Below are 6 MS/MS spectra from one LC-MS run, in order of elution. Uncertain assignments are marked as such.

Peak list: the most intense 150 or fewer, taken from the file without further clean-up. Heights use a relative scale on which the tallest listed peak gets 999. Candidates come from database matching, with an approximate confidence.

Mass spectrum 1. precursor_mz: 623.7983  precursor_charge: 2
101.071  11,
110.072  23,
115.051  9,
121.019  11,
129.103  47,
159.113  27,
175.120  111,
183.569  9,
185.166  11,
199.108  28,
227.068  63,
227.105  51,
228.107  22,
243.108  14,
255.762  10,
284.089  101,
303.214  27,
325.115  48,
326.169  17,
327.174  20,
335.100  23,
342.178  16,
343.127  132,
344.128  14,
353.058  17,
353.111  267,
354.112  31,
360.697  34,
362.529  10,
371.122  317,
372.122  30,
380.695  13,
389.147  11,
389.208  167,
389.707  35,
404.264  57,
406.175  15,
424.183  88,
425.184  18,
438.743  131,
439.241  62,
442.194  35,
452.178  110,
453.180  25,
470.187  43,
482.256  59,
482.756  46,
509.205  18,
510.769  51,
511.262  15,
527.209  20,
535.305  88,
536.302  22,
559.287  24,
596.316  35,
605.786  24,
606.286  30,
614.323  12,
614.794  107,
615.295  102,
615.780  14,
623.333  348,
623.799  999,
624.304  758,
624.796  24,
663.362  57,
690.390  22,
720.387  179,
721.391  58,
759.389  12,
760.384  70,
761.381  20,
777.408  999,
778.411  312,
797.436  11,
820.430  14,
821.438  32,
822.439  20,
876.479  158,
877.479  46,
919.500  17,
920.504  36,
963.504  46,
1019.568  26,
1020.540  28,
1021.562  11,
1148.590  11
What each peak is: 175.12 -> y1+ | 303.21 -> y2+ | 404.26 -> y3+ | 535.31 -> y4+ | 663.36 -> y5+ | 720.39 -> y6+ | 360.70 -> y6++ | 777.41 -> y7+ | 389.21 -> y7++ | 876.48 -> y8+ | 438.74 -> y8++ | 963.50 -> y9+ | 482.26 -> y9++ | 1020.54 -> y10+ | 510.77 -> y10++ | 227.07 -> b2+ | 284.09 -> b3+ | 371.12 -> b4+ | 470.19 -> b5+ | 527.21 -> b6+ | 759.39 -> y7-H2O+ | 760.38 -> y7-NH3+ | 380.70 -> y7-NH3++ | 353.11 -> b4-H2O+ | 452.18 -> b5-H2O+ | 509.21 -> b6-H2O+ | 343.13 -> a4+ | 442.19 -> a5+ | 614.79 -> precursor-H2O++ | 623.80 -> precursor++ | 115.05 -> internal-GG | 243.11 -> internal-GGQ | 342.18 -> internal-VGGQ | 101.07 -> imm(Q) | 344.13 -> a4+ M+1 | 354.11 -> b4-H2O+ M+1 | 372.12 -> b4+ M+1 | 389.71 -> y7++ M+1 | 439.24 -> y8++ M+1 | 453.18 -> b5-H2O+ M+1 | 482.76 -> y9++ M+1 | 615.30 -> precursor-H2O++ M+1 | 624.30 -> precursor++ M+1 | 721.39 -> y6+ M+1 | 778.41 -> y7+ M+1 | 877.48 -> y8+ M+1
Ranking:
* EN[Ammonia-loss]GSVGGQMTKR, probability 75%

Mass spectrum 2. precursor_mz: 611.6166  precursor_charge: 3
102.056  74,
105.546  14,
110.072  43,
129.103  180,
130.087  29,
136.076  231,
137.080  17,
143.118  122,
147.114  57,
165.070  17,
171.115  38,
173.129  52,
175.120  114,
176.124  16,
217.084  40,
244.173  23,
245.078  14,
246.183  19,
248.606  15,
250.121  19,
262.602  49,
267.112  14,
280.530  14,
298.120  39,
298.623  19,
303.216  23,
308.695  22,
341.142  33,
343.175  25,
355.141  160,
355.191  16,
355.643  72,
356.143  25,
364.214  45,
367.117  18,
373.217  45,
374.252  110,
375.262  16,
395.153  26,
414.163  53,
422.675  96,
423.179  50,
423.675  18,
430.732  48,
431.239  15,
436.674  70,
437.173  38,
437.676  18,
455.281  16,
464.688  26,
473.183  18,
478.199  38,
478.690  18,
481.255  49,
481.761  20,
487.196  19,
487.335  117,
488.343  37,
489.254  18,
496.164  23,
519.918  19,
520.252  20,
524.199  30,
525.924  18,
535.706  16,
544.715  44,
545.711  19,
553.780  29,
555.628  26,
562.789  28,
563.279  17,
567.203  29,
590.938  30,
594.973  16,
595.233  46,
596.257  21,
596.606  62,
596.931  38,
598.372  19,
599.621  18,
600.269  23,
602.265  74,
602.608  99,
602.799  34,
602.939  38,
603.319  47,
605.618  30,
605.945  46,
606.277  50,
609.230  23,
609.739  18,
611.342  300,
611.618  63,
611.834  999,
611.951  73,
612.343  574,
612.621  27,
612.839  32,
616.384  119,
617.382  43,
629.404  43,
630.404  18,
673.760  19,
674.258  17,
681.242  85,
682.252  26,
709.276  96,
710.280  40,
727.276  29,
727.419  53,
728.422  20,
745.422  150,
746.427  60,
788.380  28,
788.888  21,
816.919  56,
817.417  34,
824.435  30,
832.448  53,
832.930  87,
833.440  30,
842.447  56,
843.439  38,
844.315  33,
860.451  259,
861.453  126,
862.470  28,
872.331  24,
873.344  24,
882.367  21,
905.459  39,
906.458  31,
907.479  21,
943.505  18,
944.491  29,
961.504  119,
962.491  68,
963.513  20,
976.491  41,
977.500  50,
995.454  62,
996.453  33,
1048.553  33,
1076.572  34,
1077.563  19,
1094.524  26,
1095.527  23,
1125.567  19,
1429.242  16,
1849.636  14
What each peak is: 175.12 -> y1+ | 303.22 -> y2+ | 374.25 -> y3+ | 487.34 -> y4+ | 244.17 -> y4++ | 616.38 -> y5+ | 308.70 -> y5++ | 745.42 -> y6+ | 373.22 -> y6++ | 860.45 -> y7+ | 430.73 -> y7++ | 961.50 -> y8+ | 481.26 -> y8++ | 562.79 -> y9++ | 519.92 -> y13+++ | 524.20 -> b4+ | 262.60 -> b4++ | 595.23 -> b5+ | 298.12 -> b5++ | 709.28 -> b6+ | 355.14 -> b6++ | 872.33 -> b7+ | 436.67 -> b7++ | 487.20 -> b8++ | 544.72 -> b9++ | 609.23 -> b10++ | 673.76 -> b11++ | 598.37 -> y5-H2O+ | 727.42 -> y6-H2O+ | 364.21 -> y6-H2O++ | 842.45 -> y7-H2O+ | 843.44 -> y7-NH3+ | 943.51 -> y8-H2O+ | 944.49 -> y8-NH3+ | 553.78 -> y9-H2O++ | 395.15 -> b3-H2O+ | 478.20 -> b8-H2O++ | 478.69 -> b8-NH3++ | 535.71 -> b9-H2O++ | 605.62 -> precursor-H2O+++ | 605.95 -> precursor-NH3+++ | 611.62 -> precursor+++ | 217.08 -> internal-TD | 245.08 -> internal-DE | 102.06 -> imm(E) | 110.07 -> imm(H) | 136.08 -> imm(Y) | 137.08 -> imm(Y) M+1 | 176.12 -> y1+ M+1 | 298.62 -> b5++ M+1 | 355.64 -> b6++ M+1 | 356.14 -> b6++ M+2 | 437.17 -> b7++ M+1 | 437.68 -> b7++ M+2 | 481.76 -> y8++ M+1 | 488.34 -> y4+ M+1 | 520.25 -> y13+++ M+1 | 606.28 -> precursor-NH3+++ M+1 | 611.95 -> precursor+++ M+1 | 617.38 -> y5+ M+1 | 674.26 -> b11++ M+1 | 710.28 -> b6+ M+1 | 728.42 -> y6-H2O+ M+1 | 746.43 -> y6+ M+1 | 861.45 -> y7+ M+1
Ranking:
* M[Oxidation]QHE[Dehydrated]ANYTDEELAKR, probability 60%

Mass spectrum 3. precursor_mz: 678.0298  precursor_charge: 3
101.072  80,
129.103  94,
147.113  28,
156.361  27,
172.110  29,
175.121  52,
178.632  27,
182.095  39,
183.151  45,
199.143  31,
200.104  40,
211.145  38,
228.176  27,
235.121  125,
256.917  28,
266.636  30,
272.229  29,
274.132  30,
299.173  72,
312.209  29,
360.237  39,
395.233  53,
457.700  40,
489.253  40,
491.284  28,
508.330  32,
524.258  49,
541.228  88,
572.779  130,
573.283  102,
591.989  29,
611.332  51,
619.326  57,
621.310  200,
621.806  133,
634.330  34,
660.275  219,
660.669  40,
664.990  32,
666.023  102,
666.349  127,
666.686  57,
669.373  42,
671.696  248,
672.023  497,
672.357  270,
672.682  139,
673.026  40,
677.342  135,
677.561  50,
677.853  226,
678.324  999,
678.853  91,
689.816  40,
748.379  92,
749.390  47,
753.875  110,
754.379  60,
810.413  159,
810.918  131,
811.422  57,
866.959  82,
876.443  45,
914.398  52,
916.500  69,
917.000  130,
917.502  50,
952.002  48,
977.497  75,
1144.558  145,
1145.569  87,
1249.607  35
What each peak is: 175.12 -> y1+ | 360.24 -> y3+ | 491.28 -> y4+ | 619.33 -> y5+ | 748.38 -> y6+ | 876.44 -> y7+ | 977.50 -> y8+ | 489.25 -> y8++ | 1249.61 -> y11+ | 689.82 -> y12++ | 753.88 -> y13++ | 810.41 -> y14++ | 866.96 -> y15++ | 916.50 -> y16++ | 611.33 -> y16+++ | 952.00 -> y17++ | 200.10 -> b2+ | 299.17 -> b3+ | 1144.56 -> y10-H2O+ | 572.78 -> y10-H2O++ | 182.10 -> b2-H2O+ | 395.23 -> b4-NH3+ | 101.07 -> a1+ | 172.11 -> a2+ | 671.70 -> precursor-H2O+++ | 672.02 -> precursor-NH3+++ | 573.28 -> y10-H2O++ M+1 | 672.36 -> precursor-NH3+++ M+1 | 754.38 -> y13++ M+1 | 810.92 -> y14++ M+1 | 811.42 -> y14++ M+2 | 917.00 -> y16++ M+1 | 917.50 -> y16++ M+2 | 1145.57 -> y10-H2O+ M+1
Ranking:
* QAVILKESGQTQEQMGKR at M+1, probability 99%

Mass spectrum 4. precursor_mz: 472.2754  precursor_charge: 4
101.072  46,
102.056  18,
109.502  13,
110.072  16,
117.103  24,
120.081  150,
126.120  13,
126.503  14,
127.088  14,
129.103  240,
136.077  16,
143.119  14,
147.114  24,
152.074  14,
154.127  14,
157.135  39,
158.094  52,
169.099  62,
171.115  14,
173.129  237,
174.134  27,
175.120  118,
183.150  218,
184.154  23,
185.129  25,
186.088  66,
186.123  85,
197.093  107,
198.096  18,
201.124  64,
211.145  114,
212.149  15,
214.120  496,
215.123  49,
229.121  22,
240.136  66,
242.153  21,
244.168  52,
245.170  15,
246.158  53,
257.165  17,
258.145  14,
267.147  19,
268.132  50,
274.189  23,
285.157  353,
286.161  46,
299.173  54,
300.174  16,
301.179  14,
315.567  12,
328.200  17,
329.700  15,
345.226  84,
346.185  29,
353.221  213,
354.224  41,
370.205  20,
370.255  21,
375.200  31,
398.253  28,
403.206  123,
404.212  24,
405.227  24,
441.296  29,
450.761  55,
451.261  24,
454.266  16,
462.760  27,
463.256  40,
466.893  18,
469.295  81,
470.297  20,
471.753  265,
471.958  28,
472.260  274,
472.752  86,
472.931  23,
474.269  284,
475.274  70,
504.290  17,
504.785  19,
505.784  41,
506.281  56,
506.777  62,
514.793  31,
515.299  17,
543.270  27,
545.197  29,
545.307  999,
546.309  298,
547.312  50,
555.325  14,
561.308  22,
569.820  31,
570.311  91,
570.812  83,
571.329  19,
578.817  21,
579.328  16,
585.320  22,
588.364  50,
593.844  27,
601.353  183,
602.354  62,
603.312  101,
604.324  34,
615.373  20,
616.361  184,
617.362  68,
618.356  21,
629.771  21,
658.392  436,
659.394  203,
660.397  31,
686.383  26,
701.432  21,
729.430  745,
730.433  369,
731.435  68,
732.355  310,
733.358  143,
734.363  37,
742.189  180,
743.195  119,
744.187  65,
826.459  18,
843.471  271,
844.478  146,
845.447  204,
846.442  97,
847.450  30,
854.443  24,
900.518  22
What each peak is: 175.12 -> y1+ | 274.19 -> y2+ | 405.23 -> y3+ | 504.29 -> y4+ | 601.35 -> y5+ | 900.52 -> y9+ | 450.76 -> y9++ | 514.79 -> y10++ | 398.25 -> b3+ | 469.30 -> b4+ | 616.36 -> b5+ | 729.43 -> b6+ | 578.82 -> b11++ | 158.09 -> y1-NH3+ | 257.17 -> y2-NH3+ | 826.46 -> y8-NH3+ | 506.28 -> y10-NH3++ | 127.09 -> b2-NH3++ | 569.82 -> b11-H2O++ | 570.31 -> b11-NH3++ | 370.26 -> a3+ | 441.30 -> a4+ | 588.36 -> a5+ | 101.07 -> imm(Q) | 120.08 -> imm(F) | 451.26 -> y9++ M+1 | 470.30 -> b4+ M+1 | 515.30 -> y10++ M+1 | 570.81 -> b11-NH3++ M+1 | 602.35 -> y5+ M+1 | 617.36 -> b5+ M+1 | 730.43 -> b6+ M+1 | 731.44 -> b6+ M+2
Ranking:
* RLQAFIQQGGGKPVMVR at M+1, probability 99%

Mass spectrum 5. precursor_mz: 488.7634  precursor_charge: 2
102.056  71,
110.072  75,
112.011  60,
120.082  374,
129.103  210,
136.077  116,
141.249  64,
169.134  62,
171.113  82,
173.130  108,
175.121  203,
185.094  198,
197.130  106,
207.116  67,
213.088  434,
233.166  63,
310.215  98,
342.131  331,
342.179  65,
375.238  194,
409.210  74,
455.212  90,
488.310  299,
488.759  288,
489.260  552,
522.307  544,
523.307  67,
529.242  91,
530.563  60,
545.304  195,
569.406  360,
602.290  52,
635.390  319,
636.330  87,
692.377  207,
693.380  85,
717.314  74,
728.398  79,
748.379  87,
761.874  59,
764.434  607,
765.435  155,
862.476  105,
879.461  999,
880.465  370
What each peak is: 175.12 -> y1+ | 375.24 -> y3+ | 522.31 -> y4+ | 635.39 -> y5+ | 764.43 -> y6+ | 879.46 -> y7+ | 213.09 -> b2+ | 342.13 -> b3+ | 455.21 -> b4+ | 602.29 -> b5+ | 185.09 -> a2+ | 488.76 -> precursor++ | 102.06 -> imm(E) | 120.08 -> imm(F) | 523.31 -> y4+ M+1 | 765.44 -> y6+ M+1 | 880.47 -> y7+ M+1
Ranking:
* PDELFVTR, probability 99%

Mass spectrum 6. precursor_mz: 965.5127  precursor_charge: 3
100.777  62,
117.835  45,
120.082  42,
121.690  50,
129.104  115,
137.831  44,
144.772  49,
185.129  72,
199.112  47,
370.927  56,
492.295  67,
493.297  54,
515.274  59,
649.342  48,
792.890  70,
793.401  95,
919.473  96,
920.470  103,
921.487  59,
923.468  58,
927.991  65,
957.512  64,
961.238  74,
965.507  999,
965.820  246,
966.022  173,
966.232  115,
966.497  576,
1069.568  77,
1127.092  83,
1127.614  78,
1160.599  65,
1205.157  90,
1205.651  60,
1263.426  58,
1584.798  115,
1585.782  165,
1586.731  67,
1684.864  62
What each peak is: 492.30 -> y4+ | 919.47 -> y8+ | 1585.78 -> y13+ | 793.40 -> y13++ | 1684.86 -> y14+ | 927.99 -> y16++ | 1069.57 -> y19++ | 1127.09 -> y20++ | 1205.16 -> y22++ | 185.13 -> b2+ | 515.27 -> y9-H2O++ | 965.51 -> precursor+++ | 120.08 -> imm(F) | 920.47 -> y8+ M+1 | 1205.65 -> y22++ M+1
Ranking:
* LAAETGVDGILAVVPYYN[Deamidated]KPSQDGLFR, probability 75%
* LAAETGVDGILAVVPYYNKPSQ[Deamidated]DGLFR, probability 10%
Same sequence; the site is what is uncertain.

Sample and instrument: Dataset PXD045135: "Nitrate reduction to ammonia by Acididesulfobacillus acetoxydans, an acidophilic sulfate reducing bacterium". Sample: Acididesulfobacillus acetoxydans. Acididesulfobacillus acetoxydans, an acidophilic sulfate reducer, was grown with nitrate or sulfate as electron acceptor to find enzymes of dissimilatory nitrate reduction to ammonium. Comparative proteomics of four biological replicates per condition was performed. Conditions of this sample: strain: DSM 29876; material: cells; medium: anoxic basal medium with glycerol and yeast extract; time: mid-exponential phase; treatment: sulfate as electron acceptor (20 mM sulfate). Proteins were subjected to digestion with trypsin. Acquired on Orbitrap Exploris 480 with HCD.